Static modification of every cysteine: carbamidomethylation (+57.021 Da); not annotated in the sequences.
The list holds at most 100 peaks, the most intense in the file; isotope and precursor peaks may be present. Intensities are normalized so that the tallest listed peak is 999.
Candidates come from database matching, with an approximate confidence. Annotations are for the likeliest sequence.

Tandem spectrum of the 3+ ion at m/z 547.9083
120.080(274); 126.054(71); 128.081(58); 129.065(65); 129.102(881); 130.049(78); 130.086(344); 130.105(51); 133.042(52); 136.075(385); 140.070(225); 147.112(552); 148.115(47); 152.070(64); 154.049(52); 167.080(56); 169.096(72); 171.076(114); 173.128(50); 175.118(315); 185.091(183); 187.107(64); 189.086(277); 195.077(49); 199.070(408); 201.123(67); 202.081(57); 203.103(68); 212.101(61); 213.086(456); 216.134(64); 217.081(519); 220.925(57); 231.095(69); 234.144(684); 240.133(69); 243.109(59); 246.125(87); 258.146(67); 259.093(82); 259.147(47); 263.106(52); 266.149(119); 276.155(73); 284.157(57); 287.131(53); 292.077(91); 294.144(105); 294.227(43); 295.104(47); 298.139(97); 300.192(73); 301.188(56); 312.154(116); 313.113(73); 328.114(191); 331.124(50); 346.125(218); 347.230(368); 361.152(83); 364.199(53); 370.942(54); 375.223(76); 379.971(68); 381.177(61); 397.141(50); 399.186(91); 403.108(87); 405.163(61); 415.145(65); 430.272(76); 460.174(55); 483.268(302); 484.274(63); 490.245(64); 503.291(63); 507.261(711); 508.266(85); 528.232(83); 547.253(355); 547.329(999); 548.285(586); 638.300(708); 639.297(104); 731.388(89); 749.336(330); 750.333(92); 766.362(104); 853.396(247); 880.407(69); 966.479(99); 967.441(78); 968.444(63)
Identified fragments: 147.112 y(1) +K, 234.144 y(2) +S, 347.230 y(3) +L, 507.261 y(4) +C, 638.300 y(5) +M, 766.362 y(6) +Q, 880.407 y(7) +N, 967.441 y(8) +S, 231.095 b(2) +ET, 129.102 y(1)-H2O, 130.086 y(1)-NH3, 216.134 y(2)-H2O, 490.245 y(4)-NH3, 749.336 y(6)-NH3, 213.086 b(2)-H2O, 312.154 b(3)-H2O, 399.186 b(4)-H2O, 528.232 b(5)-H2O, 203.103 a(2), 313.113 internal ESN-H2O, 328.114 internal SEE-H2O, 331.124 internal ESN, 346.125 internal SEE, 361.152 internal CLS, 405.163 internal MCL, 460.174 internal EESN, 133.042 immonium C(cam), 130.105 y(1)-H2O iso1, 148.115 y(1) iso1, 508.266 y(4) iso1, 639.297 y(5) iso1, 750.333 y(6)-NH3 iso1, 968.444 y(8) iso1
Assignment: ETVSEESNQMCLSK (confidence 99%)
Modified residues: only the fixed ones
Calculated monoisotopic mass: 1640.7022 Da
Precursor error: +0.5 ppm
Explained intensity: 46%
Bonds covered: 9 of 13

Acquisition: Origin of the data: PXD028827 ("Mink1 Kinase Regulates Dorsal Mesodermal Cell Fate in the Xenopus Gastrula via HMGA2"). Sample species: Xenopus tropicalis. Conditions of this sample: material: whole embryo lysate, soluble fraction; genotype: wild type; treatment: uninjected control; time: stage 12. Measurements were performed with LTQ Orbitrap Elite as the instrument.